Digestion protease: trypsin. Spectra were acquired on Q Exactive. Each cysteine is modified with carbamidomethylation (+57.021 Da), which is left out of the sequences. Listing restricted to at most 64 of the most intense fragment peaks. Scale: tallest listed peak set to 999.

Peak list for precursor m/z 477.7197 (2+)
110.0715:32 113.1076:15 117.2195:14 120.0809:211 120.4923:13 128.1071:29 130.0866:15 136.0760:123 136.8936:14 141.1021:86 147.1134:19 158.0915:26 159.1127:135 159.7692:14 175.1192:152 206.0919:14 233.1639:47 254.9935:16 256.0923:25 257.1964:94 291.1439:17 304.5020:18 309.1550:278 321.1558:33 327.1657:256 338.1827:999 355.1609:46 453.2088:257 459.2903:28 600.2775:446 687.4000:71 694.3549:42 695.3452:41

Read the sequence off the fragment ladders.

At charge 2+, a precursor m/z of 477.7197 gives a neutral mass of 953.425 Da.

y ladder as read from the C-terminus, with water plus a proton (19.018) as the base:
y1 175.1192: +156.1014 = R
y2 338.1827: +163.0635 = Y
y3 453.2088: +115.0261 = D
y4 600.2775: +147.0687 = F
Remaining mass between the last y ion and MH+: 354.15 = unidentified residues

b ladder from the N-terminus, baseline proton = 1.007:
b? 256.0923: +255.0850 = unidentified residues
b? 355.1609: +99.0686 = V

Combined: <255.0850>VFDYR. These steps give only the mass of each gap.

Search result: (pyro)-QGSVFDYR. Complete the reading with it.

Gap 255.0850 -> (pyro)-QGS (255.086)
The peptide's calculated mass is 953.424 Da.

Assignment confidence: very high
Annotation: 120.0809 (imm F) | 136.0760 (imm Y) | 158.0915 (y1-NH3) | 175.1192 (y1) | 256.0923 (b3) | 321.1558 (y2-NH3) | 327.1657 (a4) | 338.1827 (y2) | 355.1609 (b4) | 453.2088 (y3) | 600.2775 (y4)